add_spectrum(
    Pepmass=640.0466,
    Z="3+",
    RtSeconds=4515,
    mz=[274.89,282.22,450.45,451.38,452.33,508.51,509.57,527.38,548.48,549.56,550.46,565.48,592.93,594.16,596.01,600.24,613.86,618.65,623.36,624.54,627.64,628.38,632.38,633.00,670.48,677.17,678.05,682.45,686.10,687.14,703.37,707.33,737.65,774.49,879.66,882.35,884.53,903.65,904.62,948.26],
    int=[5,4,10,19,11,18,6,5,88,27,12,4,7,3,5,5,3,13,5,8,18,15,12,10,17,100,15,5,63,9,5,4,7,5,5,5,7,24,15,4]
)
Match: [+304.2071]-LNLEEPPSSVPK[+304.2071] - 90%
Mods: a TMTpro tag on the N-terminus and a TMTpro tag on K12 | Calculated mass: 1917.1068 Da | Error: +5.8 ppm | Explained intensity: 60% | Bond coverage: 5 of 11 | Protein: Receptor-interacting serine/threonine-protein kinase 3 (RIPK3, Q9Y572) | Location: 352-363 | Species: Homo sapiens | Order taken from the database: L1-E4, P6-S8, S9-V10
Matched peaks: 451.38 -> y1, 548.48 -> y2, 274.89 -> y2++, 508.51 -> y7++, 774.49 -> b4, 903.65 -> b5, 592.93 -> b8++, 686.10 -> b10++, 677.17 -> b10-H2O++, 627.64 -> b9-H2O++ or b3-H2O, 904.62 -> b5 iso1

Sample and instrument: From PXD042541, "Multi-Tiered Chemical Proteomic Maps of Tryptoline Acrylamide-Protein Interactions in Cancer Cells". The sample derives from Homo sapiens. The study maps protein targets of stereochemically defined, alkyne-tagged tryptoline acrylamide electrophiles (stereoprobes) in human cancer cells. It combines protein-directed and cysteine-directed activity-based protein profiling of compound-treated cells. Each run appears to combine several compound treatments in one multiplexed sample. Experimental condition: strain: Ramos; material: cells. Digestion was done with trypsin. These are CID spectra. Fragments were measured at unit resolution, so match them within 0.5 m/z.